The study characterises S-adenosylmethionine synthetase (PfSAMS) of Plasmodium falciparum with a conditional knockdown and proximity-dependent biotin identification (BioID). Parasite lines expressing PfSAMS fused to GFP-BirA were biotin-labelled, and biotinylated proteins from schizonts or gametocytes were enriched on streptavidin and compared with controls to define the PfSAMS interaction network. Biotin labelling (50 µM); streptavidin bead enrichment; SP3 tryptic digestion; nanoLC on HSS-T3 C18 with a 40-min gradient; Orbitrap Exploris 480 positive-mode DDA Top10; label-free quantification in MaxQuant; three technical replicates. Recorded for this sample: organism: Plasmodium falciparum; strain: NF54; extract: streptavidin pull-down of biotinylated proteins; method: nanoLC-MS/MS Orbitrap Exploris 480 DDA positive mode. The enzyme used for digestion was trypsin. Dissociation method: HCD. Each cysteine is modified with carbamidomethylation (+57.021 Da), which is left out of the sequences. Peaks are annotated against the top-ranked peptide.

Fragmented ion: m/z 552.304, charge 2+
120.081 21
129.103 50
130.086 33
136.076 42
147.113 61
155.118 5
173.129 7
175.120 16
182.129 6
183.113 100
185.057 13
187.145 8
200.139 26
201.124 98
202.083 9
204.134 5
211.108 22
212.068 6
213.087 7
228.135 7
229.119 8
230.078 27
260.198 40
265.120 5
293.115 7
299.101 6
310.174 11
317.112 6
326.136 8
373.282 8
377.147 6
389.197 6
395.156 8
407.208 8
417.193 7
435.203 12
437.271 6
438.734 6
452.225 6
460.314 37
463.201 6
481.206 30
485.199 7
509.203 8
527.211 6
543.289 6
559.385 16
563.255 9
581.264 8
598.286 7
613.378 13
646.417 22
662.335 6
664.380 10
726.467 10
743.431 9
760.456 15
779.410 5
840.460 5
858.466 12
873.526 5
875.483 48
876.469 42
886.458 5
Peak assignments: a2 = 201.124, y1 = 147.113, y1-H2O = 129.103, y8 = 875.483, y2 = 260.198, y4 = 460.314, y1-NH3 = 130.086, internal DN = 230.078, y6 = 646.417, b2-H2O = 211.108, y5 = 559.385, y7 = 760.456, y8-NH3 = 858.466, internal NS = 202.083, y7-NH3 = 743.431, y3 = 373.282, b3-H2O = 326.136, b2 = 229.119, b5-H2O = 527.211, internal DNS-H2O = 299.101, internal DNS = 317.112
Call: EVDNSVSIIK, 0.99
Modified residues: none | Elemental formula: C47H82N12O18 | Theoretical neutral mass: 1102.5870 Da | Matched intensity: 50% | Backbone bonds with an ion: 8 of 9 | Order not fixed by the main ion series: E1-V2